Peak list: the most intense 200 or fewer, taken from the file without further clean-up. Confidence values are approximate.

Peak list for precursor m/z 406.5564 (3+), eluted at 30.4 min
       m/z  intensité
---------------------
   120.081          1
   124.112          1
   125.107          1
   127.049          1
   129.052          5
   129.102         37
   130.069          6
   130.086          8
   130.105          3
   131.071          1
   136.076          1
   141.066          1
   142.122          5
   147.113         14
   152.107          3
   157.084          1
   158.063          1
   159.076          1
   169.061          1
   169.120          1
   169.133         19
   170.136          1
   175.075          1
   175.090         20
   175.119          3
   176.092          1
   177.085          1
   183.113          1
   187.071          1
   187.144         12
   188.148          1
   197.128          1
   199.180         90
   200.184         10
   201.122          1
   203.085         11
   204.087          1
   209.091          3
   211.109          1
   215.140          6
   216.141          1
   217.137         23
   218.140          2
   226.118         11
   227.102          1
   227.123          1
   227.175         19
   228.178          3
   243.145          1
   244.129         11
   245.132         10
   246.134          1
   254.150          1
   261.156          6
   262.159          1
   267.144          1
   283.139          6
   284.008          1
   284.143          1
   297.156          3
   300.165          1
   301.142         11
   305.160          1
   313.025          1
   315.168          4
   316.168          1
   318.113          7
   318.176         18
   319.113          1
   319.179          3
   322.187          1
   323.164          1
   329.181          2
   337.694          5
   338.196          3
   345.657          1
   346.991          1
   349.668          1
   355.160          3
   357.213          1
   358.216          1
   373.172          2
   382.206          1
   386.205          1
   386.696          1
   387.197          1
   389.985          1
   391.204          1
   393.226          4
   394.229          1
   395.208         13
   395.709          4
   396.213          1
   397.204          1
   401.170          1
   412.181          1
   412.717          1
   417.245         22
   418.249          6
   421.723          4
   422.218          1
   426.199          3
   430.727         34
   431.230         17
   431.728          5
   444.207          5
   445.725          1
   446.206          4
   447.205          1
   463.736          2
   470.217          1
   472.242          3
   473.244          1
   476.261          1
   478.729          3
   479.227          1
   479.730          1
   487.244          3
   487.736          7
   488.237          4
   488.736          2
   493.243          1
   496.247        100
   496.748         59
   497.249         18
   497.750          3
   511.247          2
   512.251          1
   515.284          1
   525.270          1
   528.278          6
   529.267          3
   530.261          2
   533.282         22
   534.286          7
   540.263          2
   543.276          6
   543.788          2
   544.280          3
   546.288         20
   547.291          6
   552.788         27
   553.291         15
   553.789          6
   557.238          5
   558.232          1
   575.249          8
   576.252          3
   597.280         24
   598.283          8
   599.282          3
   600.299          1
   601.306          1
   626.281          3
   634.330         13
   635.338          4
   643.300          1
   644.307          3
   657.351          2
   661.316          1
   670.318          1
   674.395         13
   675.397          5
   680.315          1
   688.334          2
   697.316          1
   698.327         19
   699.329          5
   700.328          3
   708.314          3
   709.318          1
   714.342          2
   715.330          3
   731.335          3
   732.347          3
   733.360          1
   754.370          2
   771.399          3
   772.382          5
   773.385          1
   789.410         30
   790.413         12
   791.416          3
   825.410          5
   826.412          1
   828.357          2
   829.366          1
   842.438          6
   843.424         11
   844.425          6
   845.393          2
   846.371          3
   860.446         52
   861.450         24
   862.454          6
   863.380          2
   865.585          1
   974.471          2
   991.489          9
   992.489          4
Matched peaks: 129.102 is y1-H2O | 130.086 is y1-NH3 | 130.105 is y1-H2O isotope | 147.113 is y1 | 159.076 is AD-CO internal | 175.090 is MA-CO internal | 176.092 is MA-CO internal isotope | 187.071 is AD internal | 199.180 is a2 | 200.184 is a2 isotope | 203.085 is MA internal | 204.087 is MA internal isotope | 217.137 is IM-CO internal | 218.140 is IM-CO internal isotope | 227.175 is b2 | 228.178 is b2 isotope | 243.145 is y2-H2O | 244.129 is y2-NH3 | 245.132 is IM internal | 246.134 is IM internal isotope | 261.156 is y2 | 262.159 is y2 isotope | 300.165 is y3-H2O | 315.168 is ADK internal | 316.168 is IMA internal | 318.113 is MAD internal | 318.176 is y3 | 319.113 is MAD internal isotope | 319.179 is y3 isotope | 329.181 is y6-NH3 2+ | 337.694 is y6 2+ | 338.196 is y6 2+ isotope | 355.160 is DKE-H2O internal | 357.213 is KEV internal | 373.172 is DKE internal | 386.205 is y7-H2O 2+ | 386.696 is y7-NH3 2+ | 387.197 is y7-NH3 2+ isotope | 395.208 is y7 2+ | 395.709 is y7 2+ isotope | 396.213 is y7 2+ 2nd isotope | 417.245 is y4 | 418.249 is y4 isotope | 421.723 is y8-H2O 2+ | 422.218 is y8-NH3 2+ | 430.727 is y8 2+ | 431.230 is y8 2+ isotope | 431.728 is y8 2+ 2nd isotope | 444.207 is ADKE internal | 446.206 is MADK internal | 447.205 is MADK internal isotope | 472.242 is DKEV internal | 473.244 is DKEV internal isotope | 487.244 is y9-H2O 2+ | 487.736 is y9-NH3 2+ | 488.237 is y9-NH3 2+ isotope | 488.736 is y9-NH3 2+ 2nd isotope | 496.247 is y9 2+ | 496.748 is y9 2+ isotope | 497.249 is y9 2+ 2nd isotope | 497.750 is y9 2+ 3rd isotope | 528.278 is y5-H2O | 529.267 is y5-NH3 | 543.788 is y10-H2O 2+ | 546.288 is y5 | 547.291 is y5 isotope | 552.788 is y10 2+ | 553.291 is y10 2+ isotope | 553.789 is y10 2+ 2nd isotope | 657.351 is y6-NH3 | 771.399 is y7-H2O | 772.382 is y7-NH3 | 773.385 is y7-NH3 isotope | 789.410 is y7 | 790.413 is y7 isotope | 791.416 is y7 2nd isotope | 842.438 is y8-H2O | 843.424 is y8-NH3 | 844.425 is y8-NH3 isotope | 860.446 is y8 | 861.450 is y8 isotope | 862.454 is y8 2nd isotope | 991.489 is y9 | 992.489 is y9 isotope
Suggested sequence: IIMADKEVGNK (confident)
Modified residues: none
Precursor mass error: -1.0 ppm
Share of listed intensity explained: 72%
Source protein: BRCA1-A complex subunit RAP80 (UIMC1, Q96RL1)
Position in protein: 475-485
Observed mass: 1216.647 Da

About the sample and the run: The sample comes from Homo sapiens. Proteolysis was carried out with trypsin. Fragmentation | HCD.